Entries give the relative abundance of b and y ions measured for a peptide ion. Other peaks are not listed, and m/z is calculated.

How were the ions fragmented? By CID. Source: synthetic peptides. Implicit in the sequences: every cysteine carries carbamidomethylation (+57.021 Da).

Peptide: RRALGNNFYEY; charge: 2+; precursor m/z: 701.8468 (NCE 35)
311.124 | 3 "y(2)"
313.210 | 2 "b(2)"
334.701 | 2 "b(6)^2"
391.723 | 9 "b(7)^2"
465.257 | 10 "b(8)^2"
474.187 | 3 "y(3)"
497.331 | 3 "b(4)"
546.789 | 25 "b(9)^2"
554.352 | 4 "b(5)"
611.310 | 100 "b(10)^2"
621.255 | 1 "y(4)"
668.395 | 5 "b(6)"
782.438 | 1 "b(7)"
929.506 | 1 "b(8)"
1092.570 | 1 "b(9)"
1221.612 | 1 "b(10)"
1246.585 | 2 "y(10)"

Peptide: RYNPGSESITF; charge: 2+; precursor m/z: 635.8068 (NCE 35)
267.134 | 29 "y(2)"
320.172 | 1 "b(2)"
380.218 | 1 "y(3)"
434.215 | 23 "b(3)"
446.201 | 2 "b(8)^2"
467.250 | 3 "y(4)"
502.743 | 6 "b(9)^2"
531.267 | 2 "b(4)"
553.267 | 100 "b(10)^2"
588.289 | 3 "b(5)"
596.293 | 2 "y(5)"
675.321 | 3 "b(6)"
683.325 | 1 "y(6)"
804.363 | 8 "b(7)"
837.399 | 18 "y(8)"
891.396 | 5 "b(8)"
951.442 | 1 "y(9)"
1004.480 | 54 "b(9)"
1105.527 | 5 "b(10)"

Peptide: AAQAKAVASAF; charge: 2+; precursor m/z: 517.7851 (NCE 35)
166.086 | 12 "y(1)"
235.640 | 1 "b(5)^2"
237.123 | 14 "y(2)"
271.140 | 7 "b(3)"
324.155 | 38 "y(3)"
342.177 | 10 "b(4)"
347.200 | 2 "y(7)^2"
356.211 | 3 "b(8)^2"
382.719 | 3 "y(8)^2"
395.193 | 35 "y(4)"
399.727 | 7 "b(9)^2"
435.246 | 32 "b(10)^2"
446.748 | 36 "y(9)^2"
470.272 | 8 "b(5)"
482.267 | 52 "y(10)^2"
494.261 | 23 "y(5)"
541.309 | 6 "b(6)"
565.298 | 5 "y(6)"
640.378 | 62 "b(7)"
693.393 | 9 "y(7)"
711.415 | 100 "b(8)"
764.430 | 18 "y(8)"
798.447 | 19 "b(9)"
869.484 | 38 "b(10)"
892.489 | 1 "y(9)"

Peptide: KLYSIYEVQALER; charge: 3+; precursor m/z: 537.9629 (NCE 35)
175.119 | 5 "y(1)"
242.186 | 1 "b(2)"
244.645 | 2 "y(4)^2"
303.186 | 2 "b(5)^2"
304.162 | 39 "y(2)"
308.674 | 16 "y(5)^2"
358.208 | 17 "y(6)^2"
384.718 | 6 "b(6)^2"
405.250 | 9 "b(3)"
417.246 | 63 "y(3)"
422.730 | 4 "y(7)^2"
449.239 | 22 "b(7)^2"
488.283 | 100 "y(4)"
492.282 | 4 "b(4)"
498.774 | 52 "b(8)^2"
504.261 | 25 "y(8)^2"
560.803 | 2 "y(9)^2"
562.803 | 26 "b(9)^2"
598.322 | 70 "b(10)^2"
604.320 | 3 "y(10)^2"
605.366 | 33 "b(5)"
616.341 | 89 "y(5)"
654.864 | 31 "b(11)^2"
685.851 | 2 "y(11)^2"
715.410 | 15 "y(6)"
719.385 | 11 "b(12)^2"
742.393 | 2 "y(12)^2"
768.429 | 14 "b(6)"
844.452 | 7 "y(7)"
897.472 | 55 "b(7)"
996.540 | 16 "b(8)"
1124.599 | 1 "b(9)"

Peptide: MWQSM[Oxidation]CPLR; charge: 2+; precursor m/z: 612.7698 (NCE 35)
175.119 | 2 "y(1)"
273.147 | 3 "y(4)^2"
288.203 | 1 "y(2)"
318.127 | 36 "b(2)"
385.256 | 24 "y(3)"
446.186 | 20 "b(3)"
454.210 | 13 "y(7)^2"
533.218 | 5 "b(4)"
545.286 | 34 "y(4)"
547.250 | 34 "y(8)^2"
680.253 | 13 "b(5)"
692.322 | 14 "y(5)"
779.354 | 78 "y(6)"
840.284 | 10 "b(6)"
907.412 | 100 "y(7)"
1050.421 | 11 "b(8)"
1093.492 | 5 "y(8)"

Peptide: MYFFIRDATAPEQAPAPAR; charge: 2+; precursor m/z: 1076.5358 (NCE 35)
343.209 | 3 "y(3)"
414.246 | 1 "y(4)"
442.180 | 8 "b(3)"
504.267 | 2 "y(10)^2"
511.299 | 16 "y(5)"
554.791 | 2 "y(11)^2"
573.276 | 1 "b(9)^2"
582.336 | 11 "y(6)"
589.248 | 5 "b(4)"
590.309 | 2 "y(12)^2"
657.321 | 1 "b(11)^2"
702.332 | 3 "b(5)"
710.394 | 42 "y(7)"
725.873 | 5 "y(14)^2"
782.416 | 6 "y(15)^2"
821.390 | 1 "b(14)^2"
839.437 | 3 "y(8)"
855.950 | 4 "y(16)^2"
858.433 | 18 "b(6)"
905.435 | 3 "b(16)^2"
929.484 | 10 "y(17)^2"
936.490 | 70 "y(9)"
953.961 | 2 "b(17)^2"
973.460 | 92 "b(7)"
989.480 | 5 "b(18)^2"
1007.527 | 34 "y(10)"
1011.016 | 7 "y(18)^2"
1044.497 | 45 "b(8)"
1108.575 | 25 "y(11)"
1145.545 | 13 "b(9)"
1179.612 | 100 "y(12)"
1216.582 | 36 "b(10)"
1294.639 | 42 "y(13)"
1313.635 | 1 "b(11)"
1442.677 | 52 "b(12)"
1570.736 | 10 "b(13)"
1641.773 | 23 "b(14)"
1738.826 | 1 "b(15)"
1809.863 | 12 "b(16)"
1977.953 | 5 "b(18)"

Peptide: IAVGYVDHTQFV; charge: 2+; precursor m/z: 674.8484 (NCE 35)
265.155 | 17 "y(2)"
284.197 | 3 "b(3)"
341.218 | 2 "b(4)"
393.213 | 2 "y(3)"
428.222 | 1 "b(8)^2"
478.745 | 1 "b(9)^2"
494.261 | 4 "y(4)"
504.282 | 8 "b(5)"
504.743 | 3 "y(8)^2"
533.254 | 3 "y(9)^2"
542.775 | 19 "b(10)^2"
582.788 | 32 "y(10)^2"
603.350 | 7 "b(6)"
616.309 | 100 "b(11)^2"
618.306 | 5 "y(11)^2"
631.320 | 10 "y(5)"
718.377 | 2 "b(7)"
746.347 | 10 "y(6)"
845.415 | 10 "y(7)"
855.436 | 4 "b(8)"
956.484 | 5 "b(9)"
1008.479 | 6 "y(8)"
1065.500 | 17 "y(9)"
1084.542 | 47 "b(10)"
1164.568 | 8 "y(10)"
1231.611 | 3 "b(11)"

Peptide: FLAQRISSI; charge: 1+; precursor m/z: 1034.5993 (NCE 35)
332.197 | 6 "b(3)"
419.250 | 2 "y(4)"
460.255 | 12 "b(4)"
575.351 | 16 "y(5)"
616.357 | 100 "b(5)"
703.410 | 8 "y(6)"
729.441 | 20 "b(6)"
774.447 | 19 "y(7)"
816.473 | 20 "b(7)"
887.531 | 8 "y(8)"
903.505 | 62 "b(8)"

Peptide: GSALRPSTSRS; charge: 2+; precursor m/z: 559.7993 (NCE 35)
216.098 | 5 "b(3)"
243.145 | 3 "b(5)^2"
262.151 | 1 "y(2)"
291.672 | 1 "b(6)^2"
317.661 | 2 "y(6)^2"
329.182 | 6 "b(4)"
349.183 | 2 "y(3)"
395.712 | 3 "y(7)^2"
429.227 | 1 "b(9)^2"
450.231 | 8 "y(4)"
452.254 | 4 "y(8)^2"
485.283 | 47 "b(5)"
487.773 | 8 "y(9)^2"
507.278 | 96 "b(10)^2"
531.289 | 9 "y(10)^2"
537.263 | 25 "y(5)"
582.336 | 2 "b(6)"
634.315 | 100 "y(6)"
669.368 | 4 "b(7)"
770.416 | 8 "b(8)"
857.448 | 8 "b(9)"

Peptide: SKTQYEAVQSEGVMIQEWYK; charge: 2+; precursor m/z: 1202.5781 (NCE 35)
445.241 | 3 "b(4)"
496.255 | 21 "y(3)"
561.775 | 3 "b(10)^2"
608.304 | 11 "b(5)"
625.298 | 12 "y(4)"
626.296 | 4 "b(11)^2"
641.810 | 1 "y(10)^2"
654.807 | 2 "b(12)^2"
685.326 | 1 "y(11)^2"
704.341 | 2 "b(13)^2"
737.346 | 23 "b(6)"
749.356 | 4 "y(12)^2"
753.357 | 30 "y(5)"
769.861 | 4 "b(14)^2"
798.890 | 7 "y(13)^2"
808.384 | 16 "b(7)"
826.403 | 2 "b(15)^2"
866.441 | 27 "y(6)"
890.433 | 10 "b(16)^2"
898.930 | 2 "y(15)^2"
907.452 | 53 "b(8)"
954.954 | 6 "b(17)^2"
980.461 | 6 "y(16)^2"
997.481 | 73 "y(7)"
1035.510 | 33 "b(9)"
1044.491 | 8 "y(17)^2"
1047.994 | 3 "b(18)^2"
1095.015 | 6 "y(18)^2"
1096.550 | 40 "y(8)"
1122.543 | 20 "b(10)"
1129.525 | 20 "b(19)^2"
1153.571 | 85 "y(9)"
1159.062 | 21 "y(19)^2"
1251.585 | 31 "b(11)"
1282.614 | 37 "y(10)"
1308.607 | 7 "b(12)"
1369.646 | 100 "y(11)"
1407.675 | 39 "b(13)"
1497.704 | 63 "y(12)"
1538.716 | 22 "b(14)"
1596.773 | 40 "y(13)"
1651.800 | 39 "b(15)"
1667.810 | 46 "y(14)"
1779.858 | 25 "b(16)"
1796.852 | 22 "y(15)"
1908.901 | 16 "b(17)"
1959.916 | 10 "y(16)"

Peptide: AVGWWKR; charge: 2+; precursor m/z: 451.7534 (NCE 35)
171.113 | 8 "b(2)"
175.119 | 9 "y(1)"
228.134 | 2 "b(3)"
303.214 | 5 "y(2)"
338.190 | 6 "y(4)^2"
366.701 | 100 "y(5)^2"
414.214 | 3 "b(4)"
416.235 | 18 "y(6)^2"
489.293 | 26 "y(3)"
600.293 | 3 "b(5)"
675.373 | 6 "y(4)"
732.394 | 55 "y(5)"

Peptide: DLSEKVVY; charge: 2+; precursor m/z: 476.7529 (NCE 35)
182.081 | 47 "y(1)"
229.118 | 24 "b(2)"
281.150 | 12 "y(2)"
316.150 | 4 "b(3)"
362.697 | 3 "y(6)^2"
380.218 | 1 "y(3)"
386.216 | 7 "b(7)^2"
419.239 | 2 "y(7)^2"
445.193 | 4 "b(4)"
508.313 | 5 "y(4)"
573.288 | 2 "b(5)"
637.356 | 8 "y(5)"
672.356 | 17 "b(6)"
724.388 | 73 "y(6)"
771.425 | 100 "b(7)"